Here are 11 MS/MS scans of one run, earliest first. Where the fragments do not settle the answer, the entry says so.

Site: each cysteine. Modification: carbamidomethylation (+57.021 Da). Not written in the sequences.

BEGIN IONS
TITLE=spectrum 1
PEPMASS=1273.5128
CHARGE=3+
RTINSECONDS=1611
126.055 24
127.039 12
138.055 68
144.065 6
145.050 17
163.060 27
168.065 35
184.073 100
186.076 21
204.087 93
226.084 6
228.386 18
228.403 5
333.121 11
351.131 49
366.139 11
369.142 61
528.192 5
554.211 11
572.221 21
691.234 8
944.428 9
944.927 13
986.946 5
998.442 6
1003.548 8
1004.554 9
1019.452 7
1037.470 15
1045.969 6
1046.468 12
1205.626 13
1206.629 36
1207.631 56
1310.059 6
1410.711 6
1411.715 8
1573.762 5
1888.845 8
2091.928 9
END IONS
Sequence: no reliable match

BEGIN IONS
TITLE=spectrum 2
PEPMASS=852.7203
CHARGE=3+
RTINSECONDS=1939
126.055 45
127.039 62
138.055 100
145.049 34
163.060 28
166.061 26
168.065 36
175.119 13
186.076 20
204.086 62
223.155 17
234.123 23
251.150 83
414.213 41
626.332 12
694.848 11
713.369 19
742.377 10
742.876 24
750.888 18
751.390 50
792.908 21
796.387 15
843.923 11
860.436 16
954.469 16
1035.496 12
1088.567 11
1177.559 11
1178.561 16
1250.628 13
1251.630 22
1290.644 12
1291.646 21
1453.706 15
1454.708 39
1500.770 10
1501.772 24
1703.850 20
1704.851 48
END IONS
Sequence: LHYLN[Glycan:HexNAc2Hex4]FSHNSIR isolated at M+1 (probable)
Modifications: an N-glycan of composition HexNAc2Hex4 on N5 | Monoisotopic mass: 2554.1334 Da | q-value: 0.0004
Fragment ions:
138.055,ox HexNAc fragment
168.065,ox HexNAc-2H2O
175.119,y1
186.076,ox HexNAc-H2O
204.086,ox HexNAc
223.155,a2
251.150,b2
414.213,b3
626.332,y5
713.369,y6
750.888,Y0 2+
751.390,Y0 2+ isotope
860.436,y7
1250.628,y10
1251.630,y10 isotope
1500.770,Y0
1501.772,Y0 isotope
1703.850,Y1
1704.851,Y1 isotope

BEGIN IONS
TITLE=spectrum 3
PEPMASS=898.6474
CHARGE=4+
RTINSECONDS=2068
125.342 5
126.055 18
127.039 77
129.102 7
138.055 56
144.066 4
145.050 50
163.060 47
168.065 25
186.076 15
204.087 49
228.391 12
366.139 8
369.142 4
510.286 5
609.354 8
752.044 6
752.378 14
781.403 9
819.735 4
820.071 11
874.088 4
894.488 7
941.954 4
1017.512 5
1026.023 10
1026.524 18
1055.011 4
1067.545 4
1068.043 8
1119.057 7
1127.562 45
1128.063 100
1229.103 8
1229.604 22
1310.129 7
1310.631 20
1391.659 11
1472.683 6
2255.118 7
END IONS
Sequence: KMIHVGDLPFHN[Glycan:HexNAc2Hex7]GTEVEK (probable)
Modifications: an N-glycan of composition HexNAc2Hex7 on N12 | Monoisotopic mass: 3590.5591 Da | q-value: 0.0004
Fragment ions:
129.102,y1-H2O
138.055,ox HexNAc fragment
144.066,ox HexNAc fragment
168.065,ox HexNAc-2H2O
186.076,ox HexNAc-H2O
204.087,ox HexNAc
366.139,ox HexHexNAc
510.286,b4
609.354,b5
752.044,Y1 3+
752.378,Y1 3+ isotope
781.403,b7
819.735,Y2 3+
820.071,Y2 3+ isotope
894.488,b8
1026.023,Y0 2+
1026.524,Y0 2+ isotope
1127.562,Y1 2+
1128.063,Y1 2+ isotope
1229.103,Y2 2+
1229.604,Y2 2+ isotope
1310.129,Y3 2+
1310.631,Y3 2+ isotope

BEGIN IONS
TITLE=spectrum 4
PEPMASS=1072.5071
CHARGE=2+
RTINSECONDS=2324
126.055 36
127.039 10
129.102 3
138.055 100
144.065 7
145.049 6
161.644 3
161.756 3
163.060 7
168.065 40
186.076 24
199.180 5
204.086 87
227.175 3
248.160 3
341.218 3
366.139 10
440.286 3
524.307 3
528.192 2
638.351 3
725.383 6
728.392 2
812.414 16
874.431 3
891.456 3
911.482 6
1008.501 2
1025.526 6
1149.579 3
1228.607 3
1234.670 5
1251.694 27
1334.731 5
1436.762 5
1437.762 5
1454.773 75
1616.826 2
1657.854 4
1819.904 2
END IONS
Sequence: LLN[Glycan:HexNAc2Hex3]VSSNYLTK (probable)
Modifications: an N-glycan of composition HexNAc2Hex3 on N3 | Monoisotopic mass: 2143.0043 Da | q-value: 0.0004
Fragment ions:
129.102,y1-H2O
138.055,ox HexNAc fragment
144.065,ox HexNAc fragment
168.065,ox HexNAc-2H2O
186.076,ox HexNAc-H2O
199.180,a2
204.086,ox HexNAc
227.175,b2
248.160,y2
341.218,b3
366.139,ox HexHexNAc
440.286,b4
524.307,y4
528.192,ox Hex2HexNAc
638.351,y5
725.383,y6
728.392,b7
812.414,y7
874.431,b8-NH3
891.456,b8
911.482,y8
1008.501,y9-NH3
1025.526,y9
1251.694,Y0
1454.773,Y1
1657.854,Y2
1819.904,Y3

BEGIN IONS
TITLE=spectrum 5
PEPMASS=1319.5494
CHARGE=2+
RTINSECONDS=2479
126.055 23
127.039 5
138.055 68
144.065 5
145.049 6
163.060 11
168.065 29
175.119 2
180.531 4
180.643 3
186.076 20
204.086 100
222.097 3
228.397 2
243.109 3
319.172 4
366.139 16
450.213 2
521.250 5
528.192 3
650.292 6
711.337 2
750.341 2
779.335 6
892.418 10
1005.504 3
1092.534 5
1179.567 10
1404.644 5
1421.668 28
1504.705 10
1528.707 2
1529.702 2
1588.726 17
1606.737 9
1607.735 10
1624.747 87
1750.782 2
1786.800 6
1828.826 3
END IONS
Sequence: N[Glycan:HexNAc2Hex5]QSSILEEAMGSR (probable)
Modifications: an N-glycan of composition HexNAc2Hex5 on N1 | Monoisotopic mass: 2637.0845 Da | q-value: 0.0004
Fragment ions:
138.055,ox HexNAc fragment
144.065,ox HexNAc fragment
168.065,ox HexNAc-2H2O
175.119,y1
186.076,ox HexNAc-H2O
204.086,ox HexNAc
243.109,b2
319.172,y3
366.139,ox HexHexNAc
450.213,y4
521.250,y5
528.192,ox Hex2HexNAc
650.292,y6
711.337,Y0 2+
779.335,y7
892.418,y8
1005.504,y9
1092.534,y10
1179.567,y11
1421.668,Y0
1624.747,Y1

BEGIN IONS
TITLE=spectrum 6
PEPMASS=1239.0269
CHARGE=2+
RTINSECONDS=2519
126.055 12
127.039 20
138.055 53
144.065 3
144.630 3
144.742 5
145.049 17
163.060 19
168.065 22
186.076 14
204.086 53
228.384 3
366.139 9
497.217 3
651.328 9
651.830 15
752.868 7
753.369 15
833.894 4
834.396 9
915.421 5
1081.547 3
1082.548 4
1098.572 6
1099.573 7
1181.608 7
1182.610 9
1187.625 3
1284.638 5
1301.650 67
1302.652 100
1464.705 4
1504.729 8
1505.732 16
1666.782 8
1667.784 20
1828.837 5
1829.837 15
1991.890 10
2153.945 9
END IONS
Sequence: no reliable match

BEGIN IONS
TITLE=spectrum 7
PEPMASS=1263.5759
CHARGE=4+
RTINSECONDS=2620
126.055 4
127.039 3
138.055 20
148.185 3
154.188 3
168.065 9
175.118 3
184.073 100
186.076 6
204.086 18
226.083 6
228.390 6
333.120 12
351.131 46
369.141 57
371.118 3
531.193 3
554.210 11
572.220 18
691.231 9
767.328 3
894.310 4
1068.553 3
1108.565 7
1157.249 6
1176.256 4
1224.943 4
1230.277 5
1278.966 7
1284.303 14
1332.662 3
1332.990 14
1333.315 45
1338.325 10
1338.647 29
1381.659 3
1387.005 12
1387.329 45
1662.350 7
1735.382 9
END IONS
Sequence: unknown

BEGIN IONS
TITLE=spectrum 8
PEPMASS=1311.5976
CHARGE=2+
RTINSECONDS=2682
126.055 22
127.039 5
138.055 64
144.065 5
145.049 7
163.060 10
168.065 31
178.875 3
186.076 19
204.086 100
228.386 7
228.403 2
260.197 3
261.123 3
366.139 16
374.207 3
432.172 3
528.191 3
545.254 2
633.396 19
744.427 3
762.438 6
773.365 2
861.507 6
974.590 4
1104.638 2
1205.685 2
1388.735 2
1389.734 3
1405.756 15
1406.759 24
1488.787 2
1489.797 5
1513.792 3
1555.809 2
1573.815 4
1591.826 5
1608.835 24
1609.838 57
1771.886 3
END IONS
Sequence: N[Glycan:HexNAc2Hex5]STEIVEPYILK (probable)
Modifications: an N-glycan of composition HexNAc2Hex5 on N1 | Monoisotopic mass: 2621.1729 Da | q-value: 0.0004
Fragment ions:
138.055,ox HexNAc fragment
144.065,ox HexNAc fragment
168.065,ox HexNAc-2H2O
186.076,ox HexNAc-H2O
204.086,ox HexNAc
260.197,y2
261.123,int. PY
366.139,ox HexHexNAc
374.207,int. PYI
432.172,b4
528.191,ox Hex2HexNAc
545.254,b5
633.396,y5
744.427,y6-H2O
762.438,y6
773.365,b7
861.507,y7
974.590,y8
1405.756,Y0
1406.759,Y0 isotope
1608.835,Y1

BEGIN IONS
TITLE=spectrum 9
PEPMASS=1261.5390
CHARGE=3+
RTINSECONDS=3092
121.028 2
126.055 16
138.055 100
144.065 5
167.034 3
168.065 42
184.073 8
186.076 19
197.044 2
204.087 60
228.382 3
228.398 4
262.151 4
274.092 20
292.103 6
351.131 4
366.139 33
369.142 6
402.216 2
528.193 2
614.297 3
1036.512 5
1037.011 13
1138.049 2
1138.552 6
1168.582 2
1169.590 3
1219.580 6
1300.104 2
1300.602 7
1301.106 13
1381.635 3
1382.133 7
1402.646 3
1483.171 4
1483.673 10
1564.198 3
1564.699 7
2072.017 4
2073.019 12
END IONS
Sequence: KLCPDCPLLAPLN[Glycan:HexNAc4Hex5NeuAc1]DSR (probable)
Modifications: an N-glycan of composition HexNAc4Hex5NeuAc1 on N13 | Monoisotopic mass: 3781.6055 Da | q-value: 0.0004 | Protein: Alpha-2-HS-glycoprotein (AHSG, P12763) | Protein positions: 144-159
Fragment ions:
138.055,ox HexNAc fragment
144.065,ox HexNAc fragment
168.065,ox HexNAc-2H2O
186.076,ox HexNAc-H2O
204.087,ox HexNAc
262.151,y2
274.092,ox NeuAc-H2O
292.103,ox NeuAc
366.139,ox HexHexNAc
402.216,b3
528.193,ox Hex2HexNAc
614.297,b5
1036.512,Y1 2+
1037.011,Y1 2+ isotope
1138.049,Y2 2+
1138.552,Y2 2+ isotope
1168.582,b10
1169.590,b10 isotope
1300.104,Y4 2+
2072.017,Y1

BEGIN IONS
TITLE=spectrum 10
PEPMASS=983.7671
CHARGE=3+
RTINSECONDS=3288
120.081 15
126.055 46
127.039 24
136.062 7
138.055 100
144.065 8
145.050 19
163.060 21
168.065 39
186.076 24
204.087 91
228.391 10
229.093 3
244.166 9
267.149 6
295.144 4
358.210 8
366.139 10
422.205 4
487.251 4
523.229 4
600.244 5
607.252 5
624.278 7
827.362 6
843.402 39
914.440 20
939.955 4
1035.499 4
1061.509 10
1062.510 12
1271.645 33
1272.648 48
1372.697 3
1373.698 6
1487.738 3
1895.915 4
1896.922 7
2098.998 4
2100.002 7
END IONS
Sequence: no confident match

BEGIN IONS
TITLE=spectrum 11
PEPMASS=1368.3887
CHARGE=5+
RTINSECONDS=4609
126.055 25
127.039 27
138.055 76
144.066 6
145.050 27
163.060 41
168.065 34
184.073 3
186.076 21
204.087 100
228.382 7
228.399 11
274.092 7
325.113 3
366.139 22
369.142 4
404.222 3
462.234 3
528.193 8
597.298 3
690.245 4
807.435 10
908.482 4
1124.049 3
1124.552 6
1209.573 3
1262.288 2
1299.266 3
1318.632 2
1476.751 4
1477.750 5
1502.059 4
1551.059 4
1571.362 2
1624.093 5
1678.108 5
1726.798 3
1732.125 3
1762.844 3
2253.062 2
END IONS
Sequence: none found

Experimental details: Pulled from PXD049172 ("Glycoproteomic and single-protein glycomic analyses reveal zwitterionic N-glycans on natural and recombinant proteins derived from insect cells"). Species listed for the study: Spodoptera frugiperda and Trichoplusia ni. Recorded for this sample: strain: Sf9; material: whole cell lysate; medium: IPL-41 medium without additives; time: 4 days; extract: tryptic glycopeptides, IP-HILIC enriched; fraction: IP-HILIC fraction 35. Enzyme used for proteolysis: trypsin. The instrument was Orbitrap Exploris 480.